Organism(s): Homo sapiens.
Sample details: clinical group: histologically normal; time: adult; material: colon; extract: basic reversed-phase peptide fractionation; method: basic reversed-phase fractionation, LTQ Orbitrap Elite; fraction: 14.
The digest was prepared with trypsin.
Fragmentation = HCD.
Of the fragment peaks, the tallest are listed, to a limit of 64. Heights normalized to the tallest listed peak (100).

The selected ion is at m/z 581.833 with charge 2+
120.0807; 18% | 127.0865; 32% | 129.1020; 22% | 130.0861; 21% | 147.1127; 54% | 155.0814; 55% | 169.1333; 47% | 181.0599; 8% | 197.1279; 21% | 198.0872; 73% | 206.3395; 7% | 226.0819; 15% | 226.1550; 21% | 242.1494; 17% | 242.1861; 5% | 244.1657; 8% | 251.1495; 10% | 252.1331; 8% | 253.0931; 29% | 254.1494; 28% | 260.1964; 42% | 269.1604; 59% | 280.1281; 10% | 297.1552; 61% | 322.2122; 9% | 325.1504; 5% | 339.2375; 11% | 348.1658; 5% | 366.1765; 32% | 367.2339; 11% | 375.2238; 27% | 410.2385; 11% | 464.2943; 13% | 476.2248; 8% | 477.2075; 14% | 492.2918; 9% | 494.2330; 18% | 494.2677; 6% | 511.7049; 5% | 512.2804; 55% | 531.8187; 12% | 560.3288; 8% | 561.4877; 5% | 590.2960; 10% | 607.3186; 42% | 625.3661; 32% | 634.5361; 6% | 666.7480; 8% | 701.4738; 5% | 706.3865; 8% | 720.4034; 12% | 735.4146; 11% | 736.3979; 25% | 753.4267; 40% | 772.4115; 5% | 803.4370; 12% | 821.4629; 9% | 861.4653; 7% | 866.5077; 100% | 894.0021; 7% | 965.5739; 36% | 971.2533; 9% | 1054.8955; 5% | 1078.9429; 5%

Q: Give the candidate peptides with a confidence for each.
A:
#1 [+43.0058]-GPVLQLHDLK (confident, 99%)

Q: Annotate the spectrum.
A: {"129.1020": "y1-H2O", "130.0861": "y1-NH3", "147.1127": "y1", "169.1333": "internal-PV-CO", "197.1279": "internal-PV", "198.0872": "b2", "242.1494": "internal-LQ", "242.1861": "y2-H2O", "251.1495": "internal-LH", "253.0931": "internal-HD", "260.1964": "y2", "269.1604": "a3", "297.1552": "b3", "366.1765": "internal-LHD", "375.2238": "y3", "410.2385": "b4", "492.2918": "internal-LQLH", "494.2330": "internal-QLHD", "494.2677": "y4-H2O", "512.2804": "y4", "531.8187": "y9^2", "625.3661": "y5", "735.4146": "y6-H2O", "736.3979": "y6-NH3", "753.4267": "y6", "866.5077": "y7", "965.5739": "y8"}